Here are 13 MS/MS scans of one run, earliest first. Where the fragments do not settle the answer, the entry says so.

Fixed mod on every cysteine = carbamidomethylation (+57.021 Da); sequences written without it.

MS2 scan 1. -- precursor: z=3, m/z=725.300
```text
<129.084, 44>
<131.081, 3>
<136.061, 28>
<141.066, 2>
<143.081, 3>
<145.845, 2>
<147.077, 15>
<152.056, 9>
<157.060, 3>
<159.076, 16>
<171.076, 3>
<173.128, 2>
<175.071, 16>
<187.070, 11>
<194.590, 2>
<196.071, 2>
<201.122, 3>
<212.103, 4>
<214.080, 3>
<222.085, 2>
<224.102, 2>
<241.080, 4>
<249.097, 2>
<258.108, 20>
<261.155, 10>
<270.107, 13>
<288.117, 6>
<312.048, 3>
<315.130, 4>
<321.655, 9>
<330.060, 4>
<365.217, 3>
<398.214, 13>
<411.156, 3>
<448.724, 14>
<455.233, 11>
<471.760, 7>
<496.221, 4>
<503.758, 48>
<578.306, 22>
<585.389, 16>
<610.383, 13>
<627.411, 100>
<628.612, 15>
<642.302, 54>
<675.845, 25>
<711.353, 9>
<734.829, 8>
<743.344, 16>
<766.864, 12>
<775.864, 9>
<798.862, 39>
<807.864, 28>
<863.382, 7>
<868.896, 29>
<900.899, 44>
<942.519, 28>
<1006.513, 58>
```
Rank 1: SSTGEES(ph)GSEHPPAVPM(ox)HNK - low; or SSTGEESGS(ph)EHPPAVPM(ox)HNK - very low
Matched peaks, taking the likeliest candidate: y2^2 (131.081) | a2 (147.077) | b2-18 (157.060) | b2 (175.071) | b3-18 (258.108) | y2 (261.155) | internal TGE-18 (270.107) | internal TGE (288.117) | b4-18 (315.130) | y5^2 (321.655) | internal PPAV (365.217) | y3 (398.214) | y8^2 (455.233) | y9-64^2 (471.760) | y9^2 (503.758) | y5-64 (578.306) | y5 (642.302) | y14-98^2 (743.344) | y15-98^2 (807.864) | y17-98^2 (900.899) | y9-64 (942.519) | y9 (1006.513)

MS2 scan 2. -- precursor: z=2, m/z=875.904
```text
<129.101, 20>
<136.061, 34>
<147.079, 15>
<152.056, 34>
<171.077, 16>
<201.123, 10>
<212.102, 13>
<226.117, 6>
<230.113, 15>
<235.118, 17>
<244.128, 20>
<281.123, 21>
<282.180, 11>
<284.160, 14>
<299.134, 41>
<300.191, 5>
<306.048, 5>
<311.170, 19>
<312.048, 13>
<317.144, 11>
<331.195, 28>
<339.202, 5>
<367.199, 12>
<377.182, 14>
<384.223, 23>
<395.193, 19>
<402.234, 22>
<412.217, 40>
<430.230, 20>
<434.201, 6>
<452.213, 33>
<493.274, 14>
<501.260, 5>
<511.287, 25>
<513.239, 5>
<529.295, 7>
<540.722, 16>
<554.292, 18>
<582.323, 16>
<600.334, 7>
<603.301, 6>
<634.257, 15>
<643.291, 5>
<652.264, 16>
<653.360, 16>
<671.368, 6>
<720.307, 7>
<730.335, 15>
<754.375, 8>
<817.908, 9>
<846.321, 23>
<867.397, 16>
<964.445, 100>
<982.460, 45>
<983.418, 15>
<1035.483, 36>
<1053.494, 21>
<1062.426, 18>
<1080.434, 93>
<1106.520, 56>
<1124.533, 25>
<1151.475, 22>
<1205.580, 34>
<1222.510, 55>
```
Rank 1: GATSLVAAPHSSSSS(ph)PSK - very low; or GATSLVAAPHS(ph)SSSSPSK - very low; or GATSLVAAPHSSS(ph)SSPSK - very low; or GATSLVAAPHSSSS(ph)SPSK - very low
Matched peaks, taking the likeliest candidate: y1-18 (129.101) | internal SL (201.123) | b3-18 (212.102) | b3 (230.113) | internal PH (235.118) | internal SLV-18 (282.180) | b4-18 (299.134) | internal SLV (300.191) | b4 (317.144) | y3 (331.195) | internal VAAP (339.202) | a5 (402.234) | b5-18 (412.217) | b5 (430.230) | b6-18 (511.287) | b6 (529.295) | y10^2 (540.722) | b7-18 (582.323) | b7 (600.334) | b8-18 (653.360) | b8 (671.368) | y8 (846.321) | precursor-17^2 (867.397) | y10-98 (982.460) | y11-98 (1053.494) | y10-18 (1062.426) | y10 (1080.434) | y12-98 (1124.533) | y11 (1151.475) | y12 (1222.510)

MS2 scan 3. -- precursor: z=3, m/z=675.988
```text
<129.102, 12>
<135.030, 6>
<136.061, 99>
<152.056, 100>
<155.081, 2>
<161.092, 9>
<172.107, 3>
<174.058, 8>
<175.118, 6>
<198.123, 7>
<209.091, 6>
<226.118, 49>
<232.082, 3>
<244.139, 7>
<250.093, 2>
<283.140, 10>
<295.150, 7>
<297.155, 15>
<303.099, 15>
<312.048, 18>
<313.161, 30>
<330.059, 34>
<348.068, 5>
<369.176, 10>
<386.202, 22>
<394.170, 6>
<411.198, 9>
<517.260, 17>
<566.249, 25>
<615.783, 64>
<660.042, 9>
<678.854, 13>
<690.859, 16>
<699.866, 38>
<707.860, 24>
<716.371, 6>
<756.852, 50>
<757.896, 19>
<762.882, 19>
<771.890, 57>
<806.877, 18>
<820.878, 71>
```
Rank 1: RSS(ph)PSARPPDVPGQQPQAA - medium; or RSSPS(ph)ARPPDVPGQQPQAA - very low
Matched peaks, taking the likeliest candidate: internal PG (155.081) | y2 (161.092) | internal QP-28 (198.123) | internal QP (226.118) | b2 (244.139) | internal PGQ (283.140) | internal PQA (297.155) | b3-98 (313.161) | y4-17 (369.176) | y4 (386.202) | internal PGQQ (411.198) | b10-98^2 (517.260) | b10^2 (566.249) | b11^2 (615.783) | b14-98^2 (707.860) | y14^2 (716.371) | b14^2 (756.852) | b15-98^2 (771.890) | b15^2 (820.878)

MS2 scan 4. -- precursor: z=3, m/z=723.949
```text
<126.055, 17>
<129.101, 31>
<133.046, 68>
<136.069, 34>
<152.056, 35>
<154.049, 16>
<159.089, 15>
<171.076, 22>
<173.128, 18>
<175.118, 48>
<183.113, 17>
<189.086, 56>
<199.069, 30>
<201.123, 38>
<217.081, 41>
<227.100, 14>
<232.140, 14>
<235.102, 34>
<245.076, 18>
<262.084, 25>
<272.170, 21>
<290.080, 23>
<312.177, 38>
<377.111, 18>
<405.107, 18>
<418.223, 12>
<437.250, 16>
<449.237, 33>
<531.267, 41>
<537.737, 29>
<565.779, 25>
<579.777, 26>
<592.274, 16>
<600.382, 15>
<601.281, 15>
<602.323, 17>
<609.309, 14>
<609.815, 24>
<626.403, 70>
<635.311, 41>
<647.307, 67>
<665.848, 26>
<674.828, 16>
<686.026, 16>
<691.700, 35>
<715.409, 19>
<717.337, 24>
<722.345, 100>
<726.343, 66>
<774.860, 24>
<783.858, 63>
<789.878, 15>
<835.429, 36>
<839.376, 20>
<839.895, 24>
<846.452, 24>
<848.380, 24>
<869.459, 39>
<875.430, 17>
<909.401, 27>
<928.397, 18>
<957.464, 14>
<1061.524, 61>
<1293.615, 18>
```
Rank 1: SECEDGTYS(ph)PEISWHHR - high
Matched peaks: immonium W (159.089) | internal IS-28 (173.128) | y1 (175.118) | internal IS-18 (183.113) | a2 (189.086) | b2-18 (199.069) | internal IS (201.123) | b2 (217.081) | internal PE (227.100) | internal ED (245.076) | internal EC-28 (262.084) | internal EC (290.080) | y2 (312.177) | b3 (377.111) | internal CED (405.107) | y6^2 (418.223) | y3 (449.237) | y8^2 (531.267) | y9-98^2 (565.779) | y4 (635.311) | y10-98^2 (647.307) | y5 (722.345) | y12-98^2 (726.343) | y13-98^2 (783.858) | y6 (835.429) | y14-98^2 (848.380) | y15-98^2 (928.397) | y8 (1061.524) | y10-98 (1293.615)

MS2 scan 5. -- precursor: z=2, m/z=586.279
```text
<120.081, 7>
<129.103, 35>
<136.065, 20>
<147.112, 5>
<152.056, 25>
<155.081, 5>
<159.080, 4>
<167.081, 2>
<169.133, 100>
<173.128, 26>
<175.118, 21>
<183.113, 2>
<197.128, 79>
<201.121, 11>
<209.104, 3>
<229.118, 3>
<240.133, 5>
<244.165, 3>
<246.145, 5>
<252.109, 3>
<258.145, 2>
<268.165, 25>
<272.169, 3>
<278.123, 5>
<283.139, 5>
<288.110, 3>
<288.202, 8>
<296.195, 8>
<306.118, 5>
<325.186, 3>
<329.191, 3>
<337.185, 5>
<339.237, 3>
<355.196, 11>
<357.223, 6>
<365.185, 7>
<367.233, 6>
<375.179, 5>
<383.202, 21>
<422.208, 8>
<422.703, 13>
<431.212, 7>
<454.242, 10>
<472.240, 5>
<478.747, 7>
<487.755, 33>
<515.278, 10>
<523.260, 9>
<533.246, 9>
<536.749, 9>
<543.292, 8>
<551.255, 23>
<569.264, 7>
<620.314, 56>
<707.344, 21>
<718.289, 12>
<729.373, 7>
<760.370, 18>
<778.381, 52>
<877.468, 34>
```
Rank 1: VPVASPS(ph)AHNI - high
Matched peaks: a2 (169.133) | b2 (197.128) | internal AH (209.104) | y2-17 (229.118) | internal VAS-18 (240.133) | y2 (246.145) | internal HN (252.109) | internal VAS (258.145) | internal PVA (268.165) | b3 (296.195) | a4 (339.237) | internal PVAS (355.196) | b4 (367.233) | y3 (383.202) | y4 (454.242) | y10-98^2 (487.755) | y5-98 (523.260) | y10^2 (536.749) | y6-98 (620.314) | y7-98 (707.344) | y6 (718.289) | y8-98 (778.381)

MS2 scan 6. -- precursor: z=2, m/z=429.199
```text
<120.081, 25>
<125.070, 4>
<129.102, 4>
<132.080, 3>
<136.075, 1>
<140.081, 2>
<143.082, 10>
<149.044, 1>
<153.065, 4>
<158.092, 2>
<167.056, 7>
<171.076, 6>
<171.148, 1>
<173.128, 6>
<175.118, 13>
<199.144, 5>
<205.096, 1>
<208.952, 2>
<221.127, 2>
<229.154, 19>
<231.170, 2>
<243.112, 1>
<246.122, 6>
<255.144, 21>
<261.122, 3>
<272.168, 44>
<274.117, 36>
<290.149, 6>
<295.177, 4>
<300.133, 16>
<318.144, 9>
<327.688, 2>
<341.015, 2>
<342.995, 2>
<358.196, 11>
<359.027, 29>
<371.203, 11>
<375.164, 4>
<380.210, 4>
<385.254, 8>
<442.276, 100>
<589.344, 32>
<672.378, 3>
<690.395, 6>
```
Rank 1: S(ph)TFGIPR - fairly high; or ST(ph)FGIPR - very low
Matched peaks, taking the likeliest candidate: immonium F (120.081) | y1-17 (158.092) | b2-98 (171.076) | y1 (175.118) | internal FG (205.096) | y2-17 (255.144) | y2 (272.168) | y5^2 (295.177) | b3-98 (318.144) | b4-98 (375.164) | precursor-98^2 (380.210) | y3 (385.254) | y4 (442.276) | y5 (589.344) | y6-18 (672.378) | y6 (690.395)

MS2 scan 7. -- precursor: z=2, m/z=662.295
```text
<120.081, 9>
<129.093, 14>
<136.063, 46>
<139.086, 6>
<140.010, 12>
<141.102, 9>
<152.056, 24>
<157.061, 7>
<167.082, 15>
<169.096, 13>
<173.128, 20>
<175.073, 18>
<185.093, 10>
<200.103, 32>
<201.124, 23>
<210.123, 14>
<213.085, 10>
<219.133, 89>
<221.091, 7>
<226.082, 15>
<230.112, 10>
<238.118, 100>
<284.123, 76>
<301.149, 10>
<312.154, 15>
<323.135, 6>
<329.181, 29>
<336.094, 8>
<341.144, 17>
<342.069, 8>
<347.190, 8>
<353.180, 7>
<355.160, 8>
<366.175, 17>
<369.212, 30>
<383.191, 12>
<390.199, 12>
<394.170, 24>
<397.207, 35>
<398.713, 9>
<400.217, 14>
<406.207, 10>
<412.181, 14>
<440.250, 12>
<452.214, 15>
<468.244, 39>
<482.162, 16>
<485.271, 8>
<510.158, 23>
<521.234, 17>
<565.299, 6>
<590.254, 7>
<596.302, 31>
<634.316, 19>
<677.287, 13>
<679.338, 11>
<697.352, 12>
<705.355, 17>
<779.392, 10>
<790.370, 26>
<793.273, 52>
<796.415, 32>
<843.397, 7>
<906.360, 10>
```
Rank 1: SSS(ph)PAPADIAQTV - fairly high; or SS(ph)SPAPADIAQTV - very low; or S(ph)SSPAPADIAQTV - very low
Matched peaks, taking the likeliest candidate: b2-18 (157.061) | b2 (175.073) | y2-18 (201.124) | y2 (219.133) | internal PAD (284.123) | internal AQT (301.149) | y3-18 (329.181) | internal S(ph)PA (336.094) | b4-98 (341.144) | b3 (342.069) | y3 (347.190) | internal APAD (355.160) | internal PADI (397.207) | y4-18 (400.217) | b5-98 (412.181) | internal PAPAD (452.214) | internal PADIA (468.244) | a5 (482.162) | b5 (510.158) | internal PAPADI (565.299) | internal PADIAQ (596.302) | b8 (793.273) | y8-18 (796.415) | b9 (906.360)

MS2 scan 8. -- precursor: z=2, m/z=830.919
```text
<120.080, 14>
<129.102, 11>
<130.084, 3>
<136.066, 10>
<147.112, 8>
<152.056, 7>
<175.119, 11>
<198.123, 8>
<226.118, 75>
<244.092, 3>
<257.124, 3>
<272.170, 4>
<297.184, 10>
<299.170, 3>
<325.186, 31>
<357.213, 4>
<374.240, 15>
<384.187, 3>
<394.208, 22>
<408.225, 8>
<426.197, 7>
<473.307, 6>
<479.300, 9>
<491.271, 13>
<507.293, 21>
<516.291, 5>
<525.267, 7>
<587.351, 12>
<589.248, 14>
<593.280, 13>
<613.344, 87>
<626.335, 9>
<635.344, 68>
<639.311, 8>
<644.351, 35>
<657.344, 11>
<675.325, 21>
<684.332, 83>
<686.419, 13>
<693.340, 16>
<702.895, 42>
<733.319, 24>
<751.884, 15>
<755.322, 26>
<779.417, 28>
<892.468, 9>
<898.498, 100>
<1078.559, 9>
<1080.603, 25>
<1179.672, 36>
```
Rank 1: SAPQVS(ph)IPDVNVNLK - high
Matched peaks: y1-18 (129.102) | y1-17 (130.084) | y1 (147.112) | internal PQV (325.186) | y3-17 (357.213) | y3 (374.240) | b4 (384.187) | internal PDVN (426.197) | y4 (473.307) | internal PDVNV (525.267) | y5 (587.351) | internal PDVNVN (639.311) | y6 (686.419) | y13-98^2 (702.895) | y13^2 (751.884) | y8 (898.498) | y10-98 (1080.603) | y11-98 (1179.672)

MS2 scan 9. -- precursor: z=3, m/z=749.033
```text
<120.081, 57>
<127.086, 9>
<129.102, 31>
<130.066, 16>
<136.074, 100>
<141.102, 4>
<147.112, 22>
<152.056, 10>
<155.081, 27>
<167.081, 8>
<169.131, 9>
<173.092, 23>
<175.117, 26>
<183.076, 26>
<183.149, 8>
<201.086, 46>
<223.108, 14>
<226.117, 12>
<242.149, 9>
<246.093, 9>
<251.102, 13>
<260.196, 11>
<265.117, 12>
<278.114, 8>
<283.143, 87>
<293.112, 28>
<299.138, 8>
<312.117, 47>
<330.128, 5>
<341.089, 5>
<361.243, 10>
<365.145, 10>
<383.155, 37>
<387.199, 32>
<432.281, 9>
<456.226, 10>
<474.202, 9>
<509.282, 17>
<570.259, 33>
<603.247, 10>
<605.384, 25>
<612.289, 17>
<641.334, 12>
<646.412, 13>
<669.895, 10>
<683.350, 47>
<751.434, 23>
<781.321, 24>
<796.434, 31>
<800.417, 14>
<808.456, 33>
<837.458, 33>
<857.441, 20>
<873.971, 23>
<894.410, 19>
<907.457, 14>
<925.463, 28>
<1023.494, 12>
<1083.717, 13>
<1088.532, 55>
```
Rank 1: EAEAMNYEGS(ph)PIKVTLATLK - high
Matched peaks: y1-18 (129.102) | immonium Y (136.074) | y1 (147.112) | a2 (173.092) | b2-18 (183.076) | b2 (201.086) | y2 (260.196) | b3-18 (312.117) | b3 (330.128) | y3 (361.243) | b4-18 (383.155) | y4 (432.281) | y12-98^2 (605.384) | y6 (646.412) | y13-98^2 (669.895) | y14-98^2 (751.434) | y14^2 (800.417) | y15-98^2 (808.456) | y15^2 (857.441) | y16-98^2 (873.971) | y10 (1083.717)

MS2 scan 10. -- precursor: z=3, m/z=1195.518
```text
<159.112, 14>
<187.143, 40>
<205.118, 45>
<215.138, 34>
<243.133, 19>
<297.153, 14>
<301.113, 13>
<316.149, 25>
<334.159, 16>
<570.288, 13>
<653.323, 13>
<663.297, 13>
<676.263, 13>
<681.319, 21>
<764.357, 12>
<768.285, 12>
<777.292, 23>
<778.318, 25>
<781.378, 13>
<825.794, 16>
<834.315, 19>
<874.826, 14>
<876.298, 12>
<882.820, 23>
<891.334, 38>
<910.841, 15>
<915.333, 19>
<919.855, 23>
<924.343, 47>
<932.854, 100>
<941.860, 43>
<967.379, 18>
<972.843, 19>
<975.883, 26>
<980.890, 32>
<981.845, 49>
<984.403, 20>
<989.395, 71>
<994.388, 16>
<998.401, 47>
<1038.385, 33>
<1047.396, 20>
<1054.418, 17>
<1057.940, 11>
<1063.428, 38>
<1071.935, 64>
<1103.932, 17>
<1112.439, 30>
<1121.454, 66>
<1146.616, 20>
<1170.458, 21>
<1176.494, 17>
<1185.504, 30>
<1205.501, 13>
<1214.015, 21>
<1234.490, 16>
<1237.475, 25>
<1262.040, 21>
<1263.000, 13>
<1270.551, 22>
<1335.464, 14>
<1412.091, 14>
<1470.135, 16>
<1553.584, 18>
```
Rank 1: DQGS(ph)RHDSEQDNSDNNTIFVQGLGENVTIESV - high
Matched peaks: internal TI-28 (187.143) | y2 (205.118) | internal TI (215.138) | internal IE (243.133) | b3 (301.113) | y3-18 (316.149) | y3 (334.159) | b6-98 (663.297) | b12-98^2 (676.263) | b14-98^2 (777.292) | b7-98 (778.318) | b15-98^2 (834.315) | b7 (876.298) | b16-98^2 (891.334) | b17-98^2 (941.860) | b17-18^2 (981.845) | b9-98 (994.388) | b18-98^2 (998.401) | b18-18^2 (1038.385) | b18^2 (1047.396) | b19-98^2 (1071.935) | b20^2 (1170.458) | b21-98^2 (1185.504) | b22-98^2 (1214.015) | b21^2 (1234.490) | b11-98 (1237.475) | b22^2 (1263.000) | b23-98^2 (1270.551) | b11 (1335.464) | b27-98^2 (1470.135) | b14-98 (1553.584)

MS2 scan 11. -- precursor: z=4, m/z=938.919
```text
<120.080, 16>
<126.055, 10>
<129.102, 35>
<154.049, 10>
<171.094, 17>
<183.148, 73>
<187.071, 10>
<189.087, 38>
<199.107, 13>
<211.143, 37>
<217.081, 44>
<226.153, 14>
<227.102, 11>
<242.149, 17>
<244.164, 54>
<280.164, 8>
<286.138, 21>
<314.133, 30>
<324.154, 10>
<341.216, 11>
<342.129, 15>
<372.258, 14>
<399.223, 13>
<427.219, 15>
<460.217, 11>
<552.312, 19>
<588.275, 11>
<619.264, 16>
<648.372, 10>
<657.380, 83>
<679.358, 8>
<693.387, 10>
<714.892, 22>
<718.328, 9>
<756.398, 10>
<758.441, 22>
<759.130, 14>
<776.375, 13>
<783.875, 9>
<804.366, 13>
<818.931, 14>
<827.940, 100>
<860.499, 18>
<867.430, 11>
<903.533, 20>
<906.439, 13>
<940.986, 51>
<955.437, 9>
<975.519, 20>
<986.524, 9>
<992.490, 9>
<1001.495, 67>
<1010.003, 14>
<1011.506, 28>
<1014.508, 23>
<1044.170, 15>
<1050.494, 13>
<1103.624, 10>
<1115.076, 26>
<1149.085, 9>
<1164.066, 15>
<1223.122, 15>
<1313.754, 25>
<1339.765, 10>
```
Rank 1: SEPLPTFNQFS(ph)PIS(ph)S(ph)PEPEDPIKDNGFGIKPK - medium; or SEPLPT(ph)FNQFS(ph)PISS(ph)PEPEDPIKDNGFGIKPK - very low; or SEPLPT(ph)FNQFSPIS(ph)S(ph)PEPEDPIKDNGFGIKPK - very low
Matched peaks, taking the likeliest candidate: immonium F (120.080) | y1-18 (129.102) | internal PL-28 (183.148) | a2 (189.087) | internal PT (199.107) | internal PL (211.143) | b2 (217.081) | y2-18 (226.153) | internal EP (227.102) | y2 (244.164) | a3 (286.138) | b3 (314.133) | internal PEP (324.154) | internal PED (342.129) | y3 (372.258) | a4 (399.223) | b4 (427.219) | internal PTFN (460.217) | y10^2 (552.312) | internal PTFNQ (588.275) | y12-18^2 (648.372) | y12^2 (657.380) | y13^2 (714.892) | y15-18^2 (818.931) | y15^2 (827.940) | y8 (860.499) | y17^2 (940.986) | y9 (975.519) | y10 (1103.624) | y21-98^2 (1164.066) | y12 (1313.754)

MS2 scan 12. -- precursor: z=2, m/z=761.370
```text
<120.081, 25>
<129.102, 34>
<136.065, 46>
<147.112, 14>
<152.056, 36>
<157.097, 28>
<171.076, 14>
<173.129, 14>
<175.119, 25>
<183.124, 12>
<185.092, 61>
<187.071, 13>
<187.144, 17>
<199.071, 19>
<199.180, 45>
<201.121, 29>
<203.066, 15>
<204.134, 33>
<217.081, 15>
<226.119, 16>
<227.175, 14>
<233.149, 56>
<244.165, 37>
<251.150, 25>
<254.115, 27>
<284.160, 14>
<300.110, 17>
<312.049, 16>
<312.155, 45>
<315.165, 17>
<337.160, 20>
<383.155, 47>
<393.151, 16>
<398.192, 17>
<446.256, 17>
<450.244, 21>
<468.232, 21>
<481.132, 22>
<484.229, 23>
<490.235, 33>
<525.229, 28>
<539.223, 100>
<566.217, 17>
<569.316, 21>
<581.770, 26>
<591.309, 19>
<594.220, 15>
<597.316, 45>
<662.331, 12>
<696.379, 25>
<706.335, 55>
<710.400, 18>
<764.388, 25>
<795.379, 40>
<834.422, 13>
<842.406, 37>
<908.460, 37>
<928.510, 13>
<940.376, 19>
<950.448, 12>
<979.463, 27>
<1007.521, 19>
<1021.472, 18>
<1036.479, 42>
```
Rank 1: SPS(ph)ELFAQHIVTI - medium; or S(ph)PSELFAQHIVTI - very low
Matched peaks, taking the likeliest candidate: immonium F (120.081) | a2 (157.097) | b2 (185.092) | y2 (233.149) | b3-98 (254.115) | internal AQH (337.160) | b4-98 (383.155) | internal AQHI (450.244) | b4 (481.132) | internal FAQH (484.229) | b9-98^2 (490.235) | b9^2 (539.223) | a5 (566.217) | b5 (594.220) | b8-98 (842.406) | b8 (940.376) | b9-98 (979.463)

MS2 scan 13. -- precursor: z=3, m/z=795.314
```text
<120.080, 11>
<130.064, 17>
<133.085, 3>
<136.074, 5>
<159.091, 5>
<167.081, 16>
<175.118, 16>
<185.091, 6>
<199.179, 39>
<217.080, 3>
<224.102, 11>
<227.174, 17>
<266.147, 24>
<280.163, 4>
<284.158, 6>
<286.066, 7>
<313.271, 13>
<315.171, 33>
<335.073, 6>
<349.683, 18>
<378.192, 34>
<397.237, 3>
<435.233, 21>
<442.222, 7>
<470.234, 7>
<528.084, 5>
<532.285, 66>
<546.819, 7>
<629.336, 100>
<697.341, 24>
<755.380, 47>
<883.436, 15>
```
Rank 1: LLPS(ph)VWSES(ph)EDGAGS(ph)PPPYR - very low; or LLPSVWS(ph)ES(ph)EDGAGS(ph)PPPYR - very low; or LLPS(ph)VWS(ph)ESEDGAGS(ph)PPPYR - very low
Matched peaks, taking the likeliest candidate: immonium Y (136.074) | immonium W (159.091) | y1 (175.118) | a2 (199.179) | internal SE (217.080) | b2 (227.174) | y5^2 (315.171) | y6-98^2 (349.683) | y7-98^2 (378.192) | y3 (435.233) | y9-98^2 (442.222) | y4 (532.285) | y5 (629.336) | y7-98 (755.380) | y9-98 (883.436)

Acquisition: Organism of origin: Homo sapiens. Sample details: material: cancer cell line. The digest was prepared with trypsin. MS instrument: Q Exactive Plus.